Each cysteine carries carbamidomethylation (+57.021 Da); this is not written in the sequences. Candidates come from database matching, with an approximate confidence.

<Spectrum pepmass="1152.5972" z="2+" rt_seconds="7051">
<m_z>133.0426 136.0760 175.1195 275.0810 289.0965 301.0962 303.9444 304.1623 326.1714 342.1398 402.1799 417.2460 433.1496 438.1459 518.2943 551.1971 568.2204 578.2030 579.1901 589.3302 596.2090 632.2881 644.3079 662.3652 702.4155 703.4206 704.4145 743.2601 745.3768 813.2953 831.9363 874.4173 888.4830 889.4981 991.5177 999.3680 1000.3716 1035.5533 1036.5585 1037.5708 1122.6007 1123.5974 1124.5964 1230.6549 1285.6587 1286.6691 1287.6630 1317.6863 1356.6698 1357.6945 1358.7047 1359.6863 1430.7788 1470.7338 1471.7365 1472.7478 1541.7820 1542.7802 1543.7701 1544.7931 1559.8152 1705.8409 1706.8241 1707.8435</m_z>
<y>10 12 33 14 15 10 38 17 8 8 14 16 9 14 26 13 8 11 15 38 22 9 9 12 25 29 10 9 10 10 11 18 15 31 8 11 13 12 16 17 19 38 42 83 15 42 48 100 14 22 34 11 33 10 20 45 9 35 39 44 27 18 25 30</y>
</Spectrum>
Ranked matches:
1) VMICQLEISPAASLEALTMAR (confidence 90%)
Theoretical neutral mass: 2303.1687 Da
Bond coverage: 8 of 20
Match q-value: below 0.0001
Observed mass: 2303.180 Da
Explained peaks: 133.0426 (Imm-C(cam)); 175.1195 (y1); 402.1799 (int(ICQ)); 632.2881 (b5); 662.3652 (y6); 745.3768 (b6); 874.4173 (b7); 991.5177 (y9); 1230.6549 (y12); 1317.6863 (y13); 1430.7788 (y14); 1542.7802 (y15-NH3); 1559.8152 (y15)

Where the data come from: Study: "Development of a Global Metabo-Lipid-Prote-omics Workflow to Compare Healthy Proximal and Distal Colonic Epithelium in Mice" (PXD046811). The sample was obtained from Mus musculus. The sample: genotype: wild type; health: healthy. Proteolysis was carried out with trypsin. Instrument: Q Exactive HF-X; fragmentation: HCD.